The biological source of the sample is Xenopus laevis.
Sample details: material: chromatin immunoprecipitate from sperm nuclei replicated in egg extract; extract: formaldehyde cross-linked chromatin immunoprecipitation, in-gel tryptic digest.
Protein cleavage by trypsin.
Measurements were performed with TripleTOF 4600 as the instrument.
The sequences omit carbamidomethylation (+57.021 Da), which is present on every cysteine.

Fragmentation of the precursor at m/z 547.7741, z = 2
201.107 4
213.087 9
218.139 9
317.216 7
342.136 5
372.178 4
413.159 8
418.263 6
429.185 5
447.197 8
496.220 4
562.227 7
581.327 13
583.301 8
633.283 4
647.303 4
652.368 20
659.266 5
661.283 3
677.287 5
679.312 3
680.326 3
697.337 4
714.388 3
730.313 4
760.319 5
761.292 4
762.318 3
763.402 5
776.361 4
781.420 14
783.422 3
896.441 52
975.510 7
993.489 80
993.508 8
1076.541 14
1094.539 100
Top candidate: TPDEAYTVAK
Confidence in the match: 0.99
Chemical formula: C48H75N11O18
Calculated mass: 1093.5292 Da
Matched intensity: 71%
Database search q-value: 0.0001
Protein: Succinate--CoA ligase [ADP-forming] subunit beta, mitochondrial (sucla2.S, Q68F13)
Location: 74-83
Measured neutral mass: 1093.534 Da
Residues whose order the peaks leave open: V8-K10
Assigned peaks: y3 317.216, y4 418.263, y5 581.327, y6 652.368, y7 781.420, y8 896.441, y9 993.489, b6 677.287, y7-H2O 763.402, b6-H2O 659.266, b7-H2O 760.319, p 1094.539, internal-PD 213.087